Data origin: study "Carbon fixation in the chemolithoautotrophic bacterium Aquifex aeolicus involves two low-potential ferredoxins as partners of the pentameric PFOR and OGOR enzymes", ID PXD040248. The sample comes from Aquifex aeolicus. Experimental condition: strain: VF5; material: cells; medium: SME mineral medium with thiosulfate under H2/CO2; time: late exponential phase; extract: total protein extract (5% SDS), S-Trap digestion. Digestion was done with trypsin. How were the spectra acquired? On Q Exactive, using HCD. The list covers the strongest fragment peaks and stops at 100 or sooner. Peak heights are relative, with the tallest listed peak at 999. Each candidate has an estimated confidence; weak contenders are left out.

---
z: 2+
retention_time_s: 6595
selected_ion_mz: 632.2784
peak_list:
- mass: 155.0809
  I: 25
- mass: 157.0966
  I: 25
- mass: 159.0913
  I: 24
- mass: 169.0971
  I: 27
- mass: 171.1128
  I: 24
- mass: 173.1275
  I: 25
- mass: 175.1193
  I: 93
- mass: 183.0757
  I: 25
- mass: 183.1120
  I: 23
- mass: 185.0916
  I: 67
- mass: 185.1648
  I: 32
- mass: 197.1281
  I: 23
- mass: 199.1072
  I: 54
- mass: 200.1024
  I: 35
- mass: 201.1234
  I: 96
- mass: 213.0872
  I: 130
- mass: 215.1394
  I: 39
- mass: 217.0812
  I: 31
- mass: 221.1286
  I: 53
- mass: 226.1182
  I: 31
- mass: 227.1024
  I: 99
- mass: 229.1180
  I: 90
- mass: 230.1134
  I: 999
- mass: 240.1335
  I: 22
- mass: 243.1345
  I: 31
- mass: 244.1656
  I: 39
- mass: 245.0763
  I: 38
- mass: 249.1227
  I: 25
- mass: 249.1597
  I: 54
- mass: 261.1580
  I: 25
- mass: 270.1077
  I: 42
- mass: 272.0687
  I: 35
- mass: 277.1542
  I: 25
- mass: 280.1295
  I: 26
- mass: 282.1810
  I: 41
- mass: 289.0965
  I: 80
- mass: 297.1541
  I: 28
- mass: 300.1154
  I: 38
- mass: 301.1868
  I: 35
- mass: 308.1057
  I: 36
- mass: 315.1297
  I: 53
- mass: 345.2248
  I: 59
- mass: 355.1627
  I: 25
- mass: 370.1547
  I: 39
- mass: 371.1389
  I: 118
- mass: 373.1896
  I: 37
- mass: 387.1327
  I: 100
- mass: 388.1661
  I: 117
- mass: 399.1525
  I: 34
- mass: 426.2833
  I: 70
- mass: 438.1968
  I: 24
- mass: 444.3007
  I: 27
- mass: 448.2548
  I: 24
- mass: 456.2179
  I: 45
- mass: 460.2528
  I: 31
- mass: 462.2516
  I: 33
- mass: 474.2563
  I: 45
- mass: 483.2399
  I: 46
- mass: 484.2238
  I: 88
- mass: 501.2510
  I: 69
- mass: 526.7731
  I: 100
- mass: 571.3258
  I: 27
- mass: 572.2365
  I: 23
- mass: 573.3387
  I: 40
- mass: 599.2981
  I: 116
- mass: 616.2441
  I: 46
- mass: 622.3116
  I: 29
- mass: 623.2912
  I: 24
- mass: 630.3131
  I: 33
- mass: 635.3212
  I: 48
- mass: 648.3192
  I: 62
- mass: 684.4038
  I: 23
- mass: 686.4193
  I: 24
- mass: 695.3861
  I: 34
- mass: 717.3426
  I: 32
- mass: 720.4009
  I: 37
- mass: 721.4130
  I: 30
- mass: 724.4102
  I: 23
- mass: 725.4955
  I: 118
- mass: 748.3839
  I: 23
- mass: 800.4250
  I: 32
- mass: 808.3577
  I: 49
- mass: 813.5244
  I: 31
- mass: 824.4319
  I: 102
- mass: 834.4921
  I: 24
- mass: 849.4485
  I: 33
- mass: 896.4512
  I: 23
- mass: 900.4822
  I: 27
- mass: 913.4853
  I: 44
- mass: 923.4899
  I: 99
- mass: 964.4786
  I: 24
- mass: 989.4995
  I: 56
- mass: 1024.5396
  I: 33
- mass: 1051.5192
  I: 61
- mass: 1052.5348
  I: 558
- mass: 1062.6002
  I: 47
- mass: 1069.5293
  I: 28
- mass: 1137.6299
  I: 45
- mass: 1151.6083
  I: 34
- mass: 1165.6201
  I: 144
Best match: QC(+57.02)VLFC(+57.02)PEPN
Match probability: 99%
Modifications: carbamidomethylation on C2 and carbamidomethylation on C6; Molecular formula: C54H82N14O17S2; Error: -0.1 ppm; Protein: Ferredoxin oxidoreductase 2 subunit ForD (forD2, O67232); Position in protein: 19-28; Taxon: Aquifex aeolicus; Neutral mass: 1262.542 Da; Cleavage: one end was not made by the enzyme; Stretches of unproven order: Q1-C2, P7-E8, P9-N10
Peak labels:
* 213.09 = y2-NH3
* 230.11 = y2
* 272.07 = b2-NH3
* 289.10 = b2
* 370.15 = b3-H2O
* 371.14 = b3-NH3
* 373.19 = internal C(+57.02)VL
* 387.13 = internal C(+57.02)PE
* 388.17 = b3
* 438.20 = y4-H2O
* 456.22 = y4
* 483.24 = b4-H2O
* 484.22 = b4-NH3
* 501.25 = b4
* 616.24 = y5
* 630.31 = b5-H2O
* 648.32 = b5
* 808.36 = b6